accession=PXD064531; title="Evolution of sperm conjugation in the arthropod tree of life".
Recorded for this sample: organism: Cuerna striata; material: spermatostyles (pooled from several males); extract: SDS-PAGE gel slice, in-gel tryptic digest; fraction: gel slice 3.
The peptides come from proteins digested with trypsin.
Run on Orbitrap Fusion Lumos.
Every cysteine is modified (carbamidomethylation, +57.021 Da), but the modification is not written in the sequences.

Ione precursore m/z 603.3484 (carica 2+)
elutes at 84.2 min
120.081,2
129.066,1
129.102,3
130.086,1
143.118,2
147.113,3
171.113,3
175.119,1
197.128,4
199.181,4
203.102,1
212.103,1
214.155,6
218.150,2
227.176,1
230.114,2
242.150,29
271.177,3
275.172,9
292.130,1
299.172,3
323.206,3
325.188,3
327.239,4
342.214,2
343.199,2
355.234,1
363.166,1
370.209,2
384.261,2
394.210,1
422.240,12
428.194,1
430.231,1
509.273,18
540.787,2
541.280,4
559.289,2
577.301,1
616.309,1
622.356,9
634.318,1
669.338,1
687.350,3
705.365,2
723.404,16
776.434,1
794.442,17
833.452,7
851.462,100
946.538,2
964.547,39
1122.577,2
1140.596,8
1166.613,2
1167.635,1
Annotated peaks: y1+ (147.113); y2+ (218.150); y3+ (275.172); y4+ (422.240); y5+ (509.273); y6+ (622.356); y7+ (723.404); y8+ (794.442); y9+ (851.462); y10+ (964.547); b2+ (129.066); b3+ (242.150); b4+ (355.234); y1-H2O+ (129.102); y1-NH3+ (130.086); y8-H2O+ (776.434); y9-H2O+ (833.452); y10-H2O+ (946.538); a3+ (214.155); a4+ (327.239); int. GI-CO (143.118); int. GI (171.113); int. II-CO (199.181); int. GAT-H2O (212.103); int. II (227.176); int. GAT (230.114); int. SFG (292.130); int. IGAT (343.199); int. SFGA (363.166); imm(F) (120.081)
Peptide: AGIIGATLSFGAK (prob. 0.99)
Mods: none
Formula: C55H92N14O16
Intensity explained: 84%
Observed mass: 1204.682 Da
Residues the ladder does not order: A1-G2